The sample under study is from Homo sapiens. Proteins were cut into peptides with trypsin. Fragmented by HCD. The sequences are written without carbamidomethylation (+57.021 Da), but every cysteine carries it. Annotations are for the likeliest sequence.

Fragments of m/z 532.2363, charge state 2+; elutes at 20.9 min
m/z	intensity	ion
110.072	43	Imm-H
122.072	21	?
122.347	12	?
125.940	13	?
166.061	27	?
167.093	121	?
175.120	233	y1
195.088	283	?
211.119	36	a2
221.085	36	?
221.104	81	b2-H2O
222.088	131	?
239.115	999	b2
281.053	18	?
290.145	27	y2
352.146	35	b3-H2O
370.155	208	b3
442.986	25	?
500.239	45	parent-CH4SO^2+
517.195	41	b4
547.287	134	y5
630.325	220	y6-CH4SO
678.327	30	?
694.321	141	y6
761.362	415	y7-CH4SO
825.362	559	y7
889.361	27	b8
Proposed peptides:
- THMM[+15.9949]SAVDR (near certain, 99%)
Modifications: oxidation on M4
Theoretical neutral mass: 1062.4586 Da
Cleavages seen: 5 of 8
Taxon: Homo sapiens
Neutral mass: 1062.458 Da
Residues whose order the peaks leave open: T1-H2, S5-V7